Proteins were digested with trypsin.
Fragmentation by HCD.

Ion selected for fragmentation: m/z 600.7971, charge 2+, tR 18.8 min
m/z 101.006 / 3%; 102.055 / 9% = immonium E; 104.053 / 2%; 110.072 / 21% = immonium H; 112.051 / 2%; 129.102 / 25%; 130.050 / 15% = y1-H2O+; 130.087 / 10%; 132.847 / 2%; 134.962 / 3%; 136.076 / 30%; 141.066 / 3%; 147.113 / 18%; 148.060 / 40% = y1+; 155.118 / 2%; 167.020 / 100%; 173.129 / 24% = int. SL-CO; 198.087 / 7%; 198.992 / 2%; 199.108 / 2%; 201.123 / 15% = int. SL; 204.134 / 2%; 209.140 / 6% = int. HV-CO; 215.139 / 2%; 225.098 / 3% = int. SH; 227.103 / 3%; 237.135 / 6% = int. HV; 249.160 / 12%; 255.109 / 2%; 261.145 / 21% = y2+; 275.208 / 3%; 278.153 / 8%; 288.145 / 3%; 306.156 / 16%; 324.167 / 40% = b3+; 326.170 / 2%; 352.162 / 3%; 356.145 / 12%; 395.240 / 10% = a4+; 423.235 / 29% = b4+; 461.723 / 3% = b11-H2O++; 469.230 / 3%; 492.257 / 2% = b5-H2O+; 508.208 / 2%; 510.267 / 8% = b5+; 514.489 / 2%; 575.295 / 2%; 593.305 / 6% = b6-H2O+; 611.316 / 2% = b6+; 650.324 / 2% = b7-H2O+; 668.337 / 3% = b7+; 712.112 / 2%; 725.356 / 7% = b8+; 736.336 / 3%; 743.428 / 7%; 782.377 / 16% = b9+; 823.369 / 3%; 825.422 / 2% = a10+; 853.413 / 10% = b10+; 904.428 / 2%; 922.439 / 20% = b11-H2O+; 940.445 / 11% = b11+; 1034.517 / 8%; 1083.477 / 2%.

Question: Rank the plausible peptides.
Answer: {"VSHVSTGGGASLE": 0.99}

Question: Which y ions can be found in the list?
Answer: y1 and y2.

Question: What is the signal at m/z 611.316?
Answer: m/z 611.316: b6+, the first 6 residues (VSHVST), charge 1+.

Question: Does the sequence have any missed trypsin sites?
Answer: Zero.